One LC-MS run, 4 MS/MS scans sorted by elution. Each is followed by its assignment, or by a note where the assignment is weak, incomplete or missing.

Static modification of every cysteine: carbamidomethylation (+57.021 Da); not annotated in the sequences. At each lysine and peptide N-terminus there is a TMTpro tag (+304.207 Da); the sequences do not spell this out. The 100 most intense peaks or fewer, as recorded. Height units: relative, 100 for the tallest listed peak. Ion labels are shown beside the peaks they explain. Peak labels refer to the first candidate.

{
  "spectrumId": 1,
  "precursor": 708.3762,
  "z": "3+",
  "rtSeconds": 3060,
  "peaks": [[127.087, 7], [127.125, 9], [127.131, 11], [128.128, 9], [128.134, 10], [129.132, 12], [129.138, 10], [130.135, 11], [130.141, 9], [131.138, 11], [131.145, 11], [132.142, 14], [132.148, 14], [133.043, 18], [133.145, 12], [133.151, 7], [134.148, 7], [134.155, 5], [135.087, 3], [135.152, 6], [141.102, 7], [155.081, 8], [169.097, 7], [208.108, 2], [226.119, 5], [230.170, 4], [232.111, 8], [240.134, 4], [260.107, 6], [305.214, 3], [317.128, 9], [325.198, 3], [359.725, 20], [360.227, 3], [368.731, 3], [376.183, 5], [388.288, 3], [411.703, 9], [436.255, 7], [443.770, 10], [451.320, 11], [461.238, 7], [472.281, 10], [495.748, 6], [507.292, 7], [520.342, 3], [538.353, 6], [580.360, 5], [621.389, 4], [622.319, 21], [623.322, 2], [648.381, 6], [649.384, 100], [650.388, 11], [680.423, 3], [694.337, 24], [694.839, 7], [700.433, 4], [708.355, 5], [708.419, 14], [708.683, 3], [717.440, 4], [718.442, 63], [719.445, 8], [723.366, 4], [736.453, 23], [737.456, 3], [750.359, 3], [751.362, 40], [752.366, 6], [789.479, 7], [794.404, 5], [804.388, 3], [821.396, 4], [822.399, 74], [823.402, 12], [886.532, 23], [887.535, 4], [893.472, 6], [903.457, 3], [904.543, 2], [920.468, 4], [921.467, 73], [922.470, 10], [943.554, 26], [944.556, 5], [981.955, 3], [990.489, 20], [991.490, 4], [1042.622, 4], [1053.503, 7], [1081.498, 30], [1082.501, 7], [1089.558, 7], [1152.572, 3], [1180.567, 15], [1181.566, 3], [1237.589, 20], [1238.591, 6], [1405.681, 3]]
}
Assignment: no peptide assigned

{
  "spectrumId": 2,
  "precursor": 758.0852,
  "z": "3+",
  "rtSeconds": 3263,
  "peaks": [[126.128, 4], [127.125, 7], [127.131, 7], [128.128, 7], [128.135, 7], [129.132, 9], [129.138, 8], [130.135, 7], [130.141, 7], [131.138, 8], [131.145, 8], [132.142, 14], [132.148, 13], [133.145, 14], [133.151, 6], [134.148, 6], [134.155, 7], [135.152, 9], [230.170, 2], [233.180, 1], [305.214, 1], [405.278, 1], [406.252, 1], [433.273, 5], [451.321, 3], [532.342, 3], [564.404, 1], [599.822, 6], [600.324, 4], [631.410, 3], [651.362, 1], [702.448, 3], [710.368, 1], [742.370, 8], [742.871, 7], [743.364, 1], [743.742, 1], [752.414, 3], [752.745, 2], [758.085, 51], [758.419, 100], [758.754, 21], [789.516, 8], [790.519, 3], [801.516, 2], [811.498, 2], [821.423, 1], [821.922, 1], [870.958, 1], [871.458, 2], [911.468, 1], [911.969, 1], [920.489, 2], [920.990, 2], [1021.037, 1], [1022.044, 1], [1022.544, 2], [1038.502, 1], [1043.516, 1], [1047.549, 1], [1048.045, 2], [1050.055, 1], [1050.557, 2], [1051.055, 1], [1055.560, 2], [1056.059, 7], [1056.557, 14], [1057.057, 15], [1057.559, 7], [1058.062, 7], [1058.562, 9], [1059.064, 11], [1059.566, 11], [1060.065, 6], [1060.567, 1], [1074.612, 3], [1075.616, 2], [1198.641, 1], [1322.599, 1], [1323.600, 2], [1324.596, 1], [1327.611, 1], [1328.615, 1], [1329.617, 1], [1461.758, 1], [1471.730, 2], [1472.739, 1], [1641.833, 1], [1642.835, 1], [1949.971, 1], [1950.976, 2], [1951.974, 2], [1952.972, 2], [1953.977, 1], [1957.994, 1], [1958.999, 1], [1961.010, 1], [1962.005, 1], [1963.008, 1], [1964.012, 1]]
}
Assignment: no reliable match

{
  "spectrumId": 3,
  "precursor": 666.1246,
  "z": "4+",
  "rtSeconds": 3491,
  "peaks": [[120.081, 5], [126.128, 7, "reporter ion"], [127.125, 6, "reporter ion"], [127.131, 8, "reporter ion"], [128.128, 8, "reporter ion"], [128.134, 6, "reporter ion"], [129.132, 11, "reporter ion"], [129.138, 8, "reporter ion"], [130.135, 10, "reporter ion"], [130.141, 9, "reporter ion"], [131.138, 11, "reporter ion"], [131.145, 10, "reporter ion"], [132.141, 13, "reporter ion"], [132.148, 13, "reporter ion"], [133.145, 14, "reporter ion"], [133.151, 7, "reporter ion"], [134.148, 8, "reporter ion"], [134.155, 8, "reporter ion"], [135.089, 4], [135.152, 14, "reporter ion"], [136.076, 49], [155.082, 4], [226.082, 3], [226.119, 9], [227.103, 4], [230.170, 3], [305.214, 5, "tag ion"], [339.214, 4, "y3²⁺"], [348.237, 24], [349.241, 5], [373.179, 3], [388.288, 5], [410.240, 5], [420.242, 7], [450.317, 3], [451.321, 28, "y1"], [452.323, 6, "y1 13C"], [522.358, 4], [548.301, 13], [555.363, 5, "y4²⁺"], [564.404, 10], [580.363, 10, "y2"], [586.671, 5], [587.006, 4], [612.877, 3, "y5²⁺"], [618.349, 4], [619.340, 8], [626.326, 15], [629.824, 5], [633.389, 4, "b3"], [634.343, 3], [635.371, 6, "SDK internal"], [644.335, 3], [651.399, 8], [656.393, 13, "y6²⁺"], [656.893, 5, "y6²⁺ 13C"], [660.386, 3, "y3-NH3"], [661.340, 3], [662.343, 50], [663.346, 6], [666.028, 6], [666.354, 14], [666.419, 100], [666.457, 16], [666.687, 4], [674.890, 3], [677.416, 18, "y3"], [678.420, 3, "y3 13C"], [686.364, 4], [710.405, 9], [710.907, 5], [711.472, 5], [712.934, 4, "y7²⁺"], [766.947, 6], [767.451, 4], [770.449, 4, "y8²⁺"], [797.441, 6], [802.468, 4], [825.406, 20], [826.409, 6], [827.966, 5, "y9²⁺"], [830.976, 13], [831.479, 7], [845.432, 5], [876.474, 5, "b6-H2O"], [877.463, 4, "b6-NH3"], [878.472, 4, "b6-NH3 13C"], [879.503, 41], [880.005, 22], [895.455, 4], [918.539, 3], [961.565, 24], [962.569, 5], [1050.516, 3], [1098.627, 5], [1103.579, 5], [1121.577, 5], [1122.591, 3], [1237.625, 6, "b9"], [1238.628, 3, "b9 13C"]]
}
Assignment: NLTSSSLN[Deamidated]DISDKPEK
Confidence: good
Precursor error: +0.1 ppm; Intensity explained: 34%; Backbone bonds with an ion: 10 of 15; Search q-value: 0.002

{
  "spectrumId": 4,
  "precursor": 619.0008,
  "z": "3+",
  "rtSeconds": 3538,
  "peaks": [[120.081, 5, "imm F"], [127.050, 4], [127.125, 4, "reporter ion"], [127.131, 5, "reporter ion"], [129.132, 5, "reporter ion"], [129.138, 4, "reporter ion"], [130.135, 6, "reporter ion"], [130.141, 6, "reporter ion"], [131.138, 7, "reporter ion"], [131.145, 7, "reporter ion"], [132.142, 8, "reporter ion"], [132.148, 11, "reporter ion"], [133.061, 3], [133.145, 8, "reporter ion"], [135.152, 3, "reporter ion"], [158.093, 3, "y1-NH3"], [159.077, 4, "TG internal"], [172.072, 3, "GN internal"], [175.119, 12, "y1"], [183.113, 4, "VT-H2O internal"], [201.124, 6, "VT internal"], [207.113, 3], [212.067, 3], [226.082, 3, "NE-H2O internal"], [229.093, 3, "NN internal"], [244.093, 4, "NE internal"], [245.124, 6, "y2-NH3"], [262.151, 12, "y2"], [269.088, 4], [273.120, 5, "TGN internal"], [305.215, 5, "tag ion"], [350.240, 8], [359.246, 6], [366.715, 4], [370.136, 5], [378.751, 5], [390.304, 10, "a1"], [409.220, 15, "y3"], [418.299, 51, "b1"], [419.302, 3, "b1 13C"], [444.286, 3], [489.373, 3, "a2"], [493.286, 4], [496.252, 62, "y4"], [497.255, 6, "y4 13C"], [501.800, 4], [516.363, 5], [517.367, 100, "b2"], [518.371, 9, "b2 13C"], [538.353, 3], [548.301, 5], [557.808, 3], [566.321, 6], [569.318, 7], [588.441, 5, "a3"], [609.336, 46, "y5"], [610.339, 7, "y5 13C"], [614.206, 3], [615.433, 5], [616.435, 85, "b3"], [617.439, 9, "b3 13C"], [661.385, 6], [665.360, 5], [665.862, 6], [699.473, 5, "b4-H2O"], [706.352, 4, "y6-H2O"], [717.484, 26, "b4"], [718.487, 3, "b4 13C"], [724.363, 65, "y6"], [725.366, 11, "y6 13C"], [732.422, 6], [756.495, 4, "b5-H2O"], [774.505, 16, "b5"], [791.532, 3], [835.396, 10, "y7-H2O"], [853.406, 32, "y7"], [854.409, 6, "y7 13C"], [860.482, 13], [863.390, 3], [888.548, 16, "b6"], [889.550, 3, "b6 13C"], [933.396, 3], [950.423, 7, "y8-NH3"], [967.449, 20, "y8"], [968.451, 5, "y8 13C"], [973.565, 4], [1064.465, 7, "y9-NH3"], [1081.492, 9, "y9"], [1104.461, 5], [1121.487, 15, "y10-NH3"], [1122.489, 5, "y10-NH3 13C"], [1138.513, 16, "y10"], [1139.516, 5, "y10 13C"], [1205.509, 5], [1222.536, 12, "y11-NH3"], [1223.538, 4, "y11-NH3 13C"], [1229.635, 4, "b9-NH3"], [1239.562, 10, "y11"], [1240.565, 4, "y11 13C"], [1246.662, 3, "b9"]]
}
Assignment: IVVTGNNEDISFSR
Confidence: firm
Precursor error: -0.1 ppm; Intensity explained: 85%; Backbone bonds with an ion: 13 of 13; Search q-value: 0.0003

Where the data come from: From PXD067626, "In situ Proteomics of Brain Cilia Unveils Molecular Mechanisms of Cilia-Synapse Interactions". The sample was taken from Mus musculus. The sample: extract: streptavidin-enriched biotinylated proteins; fraction: fraction 5. enzyme=trypsin. The fragmentation method was HCD.